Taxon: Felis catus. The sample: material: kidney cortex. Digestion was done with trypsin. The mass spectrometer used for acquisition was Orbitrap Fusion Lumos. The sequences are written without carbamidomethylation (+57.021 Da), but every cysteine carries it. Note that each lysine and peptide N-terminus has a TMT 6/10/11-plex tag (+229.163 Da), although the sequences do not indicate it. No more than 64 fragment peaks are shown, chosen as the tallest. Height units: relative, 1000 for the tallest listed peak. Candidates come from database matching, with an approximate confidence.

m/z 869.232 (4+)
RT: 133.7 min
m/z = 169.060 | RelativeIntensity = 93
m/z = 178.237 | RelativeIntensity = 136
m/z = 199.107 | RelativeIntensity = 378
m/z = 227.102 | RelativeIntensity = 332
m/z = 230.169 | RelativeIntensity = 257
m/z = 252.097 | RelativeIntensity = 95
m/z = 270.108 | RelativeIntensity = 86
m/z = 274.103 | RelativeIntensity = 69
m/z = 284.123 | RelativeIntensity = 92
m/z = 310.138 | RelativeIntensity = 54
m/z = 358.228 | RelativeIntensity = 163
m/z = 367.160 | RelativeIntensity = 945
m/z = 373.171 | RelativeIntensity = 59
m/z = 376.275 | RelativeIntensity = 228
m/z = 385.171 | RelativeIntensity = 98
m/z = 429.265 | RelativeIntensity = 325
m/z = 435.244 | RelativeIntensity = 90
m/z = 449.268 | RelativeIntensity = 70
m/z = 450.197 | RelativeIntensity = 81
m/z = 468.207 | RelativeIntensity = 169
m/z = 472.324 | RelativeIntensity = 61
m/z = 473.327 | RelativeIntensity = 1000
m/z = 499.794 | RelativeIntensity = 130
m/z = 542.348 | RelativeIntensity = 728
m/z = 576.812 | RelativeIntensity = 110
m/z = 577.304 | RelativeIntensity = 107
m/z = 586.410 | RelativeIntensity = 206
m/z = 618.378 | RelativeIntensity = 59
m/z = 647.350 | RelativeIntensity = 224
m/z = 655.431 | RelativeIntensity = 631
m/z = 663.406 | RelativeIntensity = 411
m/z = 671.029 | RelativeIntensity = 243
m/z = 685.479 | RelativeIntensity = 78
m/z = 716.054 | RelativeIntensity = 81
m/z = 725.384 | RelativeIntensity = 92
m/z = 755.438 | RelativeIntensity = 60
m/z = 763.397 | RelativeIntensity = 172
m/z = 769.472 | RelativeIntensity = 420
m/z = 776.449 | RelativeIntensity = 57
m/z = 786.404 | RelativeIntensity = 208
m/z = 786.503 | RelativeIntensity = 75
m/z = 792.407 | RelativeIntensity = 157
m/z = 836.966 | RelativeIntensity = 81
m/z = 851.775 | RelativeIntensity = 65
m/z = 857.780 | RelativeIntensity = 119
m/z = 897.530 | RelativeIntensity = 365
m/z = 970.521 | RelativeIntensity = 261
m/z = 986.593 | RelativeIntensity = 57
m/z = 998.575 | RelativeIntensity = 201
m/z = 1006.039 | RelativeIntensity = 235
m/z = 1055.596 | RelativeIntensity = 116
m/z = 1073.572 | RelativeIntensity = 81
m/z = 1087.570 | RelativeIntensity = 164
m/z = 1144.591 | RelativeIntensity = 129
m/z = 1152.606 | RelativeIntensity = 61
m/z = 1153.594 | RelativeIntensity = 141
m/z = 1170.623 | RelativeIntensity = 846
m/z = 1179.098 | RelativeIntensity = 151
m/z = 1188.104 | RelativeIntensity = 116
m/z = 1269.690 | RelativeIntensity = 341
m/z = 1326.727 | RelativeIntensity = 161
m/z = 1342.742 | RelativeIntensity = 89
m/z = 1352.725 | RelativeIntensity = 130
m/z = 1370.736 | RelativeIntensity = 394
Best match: IQFHNVKPECLDAYNSLTEAVLPK
Conf.: 0.99
Other contenders: none in contention
Modified residues: only the fixed ones
Calculated monoisotopic mass: 3472.8997 Da
Protein match: NIPSNAP domain-containing protein (NIPSNAP1, A0ABI7ZCK1)
Residues: 120-143
Protein's organism: Felis catus
Precursor neutral mass: 3472.899 Da
Fragment assignments: whole tag at 230.17, y1 at 376.28, b5^2 at 435.24, y2 at 473.33, y3 at 586.41, b3 at 618.38, b12^3 at 647.35, b7^2 at 663.41, b13^3 at 671.03, y4 at 685.48, b14^3 at 725.38, b4 at 755.44, b15^3 at 763.40, b9^2 at 776.45, b16^3 at 792.41, b12^2 at 970.52, y7 at 986.59, b13^2 at 1006.04, b14^2 at 1087.57, b15^2 at 1144.59, b16-H2O^2 at 1179.10, b16^2 at 1188.10